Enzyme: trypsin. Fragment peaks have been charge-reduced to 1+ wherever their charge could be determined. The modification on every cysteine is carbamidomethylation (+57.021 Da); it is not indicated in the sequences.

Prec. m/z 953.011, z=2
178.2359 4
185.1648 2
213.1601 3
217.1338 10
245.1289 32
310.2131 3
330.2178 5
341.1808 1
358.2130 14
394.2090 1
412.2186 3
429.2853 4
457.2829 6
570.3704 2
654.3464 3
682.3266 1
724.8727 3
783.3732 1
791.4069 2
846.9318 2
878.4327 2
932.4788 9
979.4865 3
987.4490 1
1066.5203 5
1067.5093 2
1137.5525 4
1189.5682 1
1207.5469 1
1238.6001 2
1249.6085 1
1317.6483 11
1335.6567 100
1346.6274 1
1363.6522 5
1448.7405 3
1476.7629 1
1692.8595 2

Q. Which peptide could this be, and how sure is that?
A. VLPFIPTASTSHTGFTTK
Confidence: 0.99
Not ruled out: none close

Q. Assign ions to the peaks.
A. 185.1648: a2, 213.1601: b2, 217.1338: int(PF-CO), 245.1289: int(PF), 310.2131: b3, 358.2130: int(LPF), 429.2853: a4, 457.2829: b4, 570.3704: b5, 654.3464: y6, 724.8727: y14 2+, 791.4069: y7, 846.9318: y16 2+, 878.4327: y8, 979.4865: y9, 1066.5203: y10, 1137.5525: y11, 1238.6001: y12, 1317.6483: y13-H2O, 1335.6567: y13, 1448.7405: y14, 1692.8595: y16

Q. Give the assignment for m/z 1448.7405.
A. m/z 1448.7405, ion y14, the last 14 residues (IPTASTSHTGFTTK), charge 1+.